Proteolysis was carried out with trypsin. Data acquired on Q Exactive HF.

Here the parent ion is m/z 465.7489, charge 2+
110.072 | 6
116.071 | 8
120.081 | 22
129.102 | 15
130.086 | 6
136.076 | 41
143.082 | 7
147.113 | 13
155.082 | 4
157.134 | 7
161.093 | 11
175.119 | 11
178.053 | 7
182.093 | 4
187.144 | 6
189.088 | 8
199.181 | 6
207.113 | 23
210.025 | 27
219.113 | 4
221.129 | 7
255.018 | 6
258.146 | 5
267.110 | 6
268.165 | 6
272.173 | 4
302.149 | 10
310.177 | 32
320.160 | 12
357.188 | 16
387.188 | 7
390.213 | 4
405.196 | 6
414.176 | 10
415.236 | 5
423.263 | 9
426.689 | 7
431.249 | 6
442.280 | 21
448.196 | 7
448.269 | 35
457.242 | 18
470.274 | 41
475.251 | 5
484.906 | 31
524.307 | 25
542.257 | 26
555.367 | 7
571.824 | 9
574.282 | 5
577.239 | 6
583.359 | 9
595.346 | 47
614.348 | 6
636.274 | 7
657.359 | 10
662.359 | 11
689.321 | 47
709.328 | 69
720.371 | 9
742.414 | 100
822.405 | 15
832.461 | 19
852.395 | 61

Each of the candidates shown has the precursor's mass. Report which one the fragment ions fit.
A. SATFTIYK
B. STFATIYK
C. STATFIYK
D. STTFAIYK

Choose B, STFATIYK. Matching b and y ions: 4 for A, 7 for B, 5 for C and 5 for D.

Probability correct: 0.99
Fragment assignments:
- imm F, 120.081
- y1-H2O, 129.102
- y1-NH3, 130.086
- imm Y, 136.076
- y1, 147.113
- a2, 161.093
- b2, 189.088
- internal TFA-H2O, 302.149
- y2, 310.177
- internal TFA, 320.160
- y3, 423.263
- precursor-NH3²⁺, 457.242
- y4, 524.307
- y5, 595.346
- y6, 742.414